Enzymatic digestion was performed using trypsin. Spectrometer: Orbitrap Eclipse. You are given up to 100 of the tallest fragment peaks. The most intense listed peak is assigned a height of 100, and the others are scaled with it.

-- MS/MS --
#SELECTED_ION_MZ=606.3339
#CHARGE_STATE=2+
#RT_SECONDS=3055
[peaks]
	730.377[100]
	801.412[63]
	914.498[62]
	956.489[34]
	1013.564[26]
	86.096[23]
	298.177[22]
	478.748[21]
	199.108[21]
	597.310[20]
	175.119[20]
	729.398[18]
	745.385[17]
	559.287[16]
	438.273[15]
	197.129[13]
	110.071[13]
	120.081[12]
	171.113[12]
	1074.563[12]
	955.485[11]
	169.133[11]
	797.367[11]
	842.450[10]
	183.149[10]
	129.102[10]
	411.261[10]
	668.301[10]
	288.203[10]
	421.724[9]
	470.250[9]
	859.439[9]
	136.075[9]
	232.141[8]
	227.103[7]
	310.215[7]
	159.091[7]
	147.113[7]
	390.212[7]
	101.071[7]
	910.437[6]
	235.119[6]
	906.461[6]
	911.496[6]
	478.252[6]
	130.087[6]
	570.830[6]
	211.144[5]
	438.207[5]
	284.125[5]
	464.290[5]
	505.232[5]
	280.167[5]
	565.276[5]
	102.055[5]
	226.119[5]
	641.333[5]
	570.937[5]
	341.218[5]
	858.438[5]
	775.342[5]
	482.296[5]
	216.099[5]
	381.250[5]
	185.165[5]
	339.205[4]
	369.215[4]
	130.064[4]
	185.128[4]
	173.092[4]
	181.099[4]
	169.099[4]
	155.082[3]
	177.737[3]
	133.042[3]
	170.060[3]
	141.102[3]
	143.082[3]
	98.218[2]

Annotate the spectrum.
y1 +R 175.119
y2 +L 288.203
y6 730.377
y7 +A 801.412
y8 +L 914.498
y9 +V 1013.564
b2 +TP 199.108
b3 +V 298.177
b4 +L 411.261
b5 +A 482.296
b2-18 181.099
b3-18 280.167
b5-18 464.290
b9-18 906.461
a2 171.113
internal AP-28 141.102
internal AP 169.099
internal PV-28 169.133
internal LA 185.128
internal PV 197.129
internal PVL 310.215
internal LAPS 369.215
internal PVLA 381.250
immonium L/I 86.096
immonium E 102.055

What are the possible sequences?
* TPVLAPSEELR | 0.99

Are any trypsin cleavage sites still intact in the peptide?
No.